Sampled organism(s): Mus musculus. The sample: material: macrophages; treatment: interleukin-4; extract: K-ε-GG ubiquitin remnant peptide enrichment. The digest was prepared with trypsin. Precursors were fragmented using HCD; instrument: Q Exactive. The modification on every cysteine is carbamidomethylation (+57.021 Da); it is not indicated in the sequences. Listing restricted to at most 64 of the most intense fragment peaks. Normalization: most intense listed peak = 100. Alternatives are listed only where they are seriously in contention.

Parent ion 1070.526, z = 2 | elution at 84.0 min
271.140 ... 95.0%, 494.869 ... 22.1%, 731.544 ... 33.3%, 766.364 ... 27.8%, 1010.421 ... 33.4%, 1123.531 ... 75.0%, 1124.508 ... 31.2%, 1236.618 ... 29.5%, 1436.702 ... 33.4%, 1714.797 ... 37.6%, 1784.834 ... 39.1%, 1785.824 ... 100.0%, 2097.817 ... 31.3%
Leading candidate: IK(+114.04)ADYAQLLEDMQNAFR - strong
PTMs: a diglycine remnant of ubiquitin on K2
Intensity explained: 35%
Protein match: V-type proton ATPase catalytic subunit A (Atp6v1a, P50516)
Location: 597-613
Assignments: 766.364 (y6); 1010.421 (y8); 1123.531 (y9); 1236.618 (y10); 1784.834 (y15)